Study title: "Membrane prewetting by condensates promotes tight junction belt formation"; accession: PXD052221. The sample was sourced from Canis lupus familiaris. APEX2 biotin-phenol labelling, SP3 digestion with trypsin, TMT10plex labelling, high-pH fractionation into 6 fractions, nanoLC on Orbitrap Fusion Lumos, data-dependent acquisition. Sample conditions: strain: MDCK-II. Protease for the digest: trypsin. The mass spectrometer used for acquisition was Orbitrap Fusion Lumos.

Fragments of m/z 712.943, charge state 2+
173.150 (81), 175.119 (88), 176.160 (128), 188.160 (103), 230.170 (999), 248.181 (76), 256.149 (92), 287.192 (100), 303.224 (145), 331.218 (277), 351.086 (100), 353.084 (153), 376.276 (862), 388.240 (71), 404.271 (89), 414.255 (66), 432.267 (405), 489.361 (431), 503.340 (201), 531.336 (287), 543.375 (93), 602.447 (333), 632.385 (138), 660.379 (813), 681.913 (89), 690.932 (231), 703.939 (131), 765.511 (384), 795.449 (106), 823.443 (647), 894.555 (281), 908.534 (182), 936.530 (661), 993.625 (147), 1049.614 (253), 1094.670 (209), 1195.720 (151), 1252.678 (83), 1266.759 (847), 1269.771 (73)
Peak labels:
* 376.276 = y1 +K[TMT6plex]
* 489.361 = y2 +I
* 602.447 = y3 +L
* 765.511 = y4 +Y
* 894.555 = y5 +E
* 993.625 = y6 +V
* 1094.670 = y7 +T
* 331.218 = b1 +[TMT6plex]-T
* 432.267 = b2 +T
* 531.336 = b3 +V
* 660.379 = b4 +E
* 823.443 = b5 +Y
* 936.530 = b6 +L
* 1049.614 = b7 +I
* 414.255 = b2-H2O
* 303.224 = a1
* 404.271 = a2
* 503.340 = a3
* 632.385 = a4
* 795.449 = a5
* 908.534 = a6
* 703.939 = parent-H2O^2+
* 230.170 = intact tag
Likeliest peptide: [TMT6plex]-TTVEYLIK[TMT6plex]
P(correct): 99%
Runners-up: none close
Chemical formula: C61[13C]8H115N11[15N]2O18 | Monoisotopic mass: 1423.8692 Da | Intensity explained: 76% | Backbone bonds with an ion: 7 of 7 | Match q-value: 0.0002 | Protein: Acetyl-CoA carboxylase 1 (ACACA, A0A8C0RX08) | Organism: Canis lupus | Precursor neutral mass: 1423.871 Da | Residues whose order the peaks leave open: none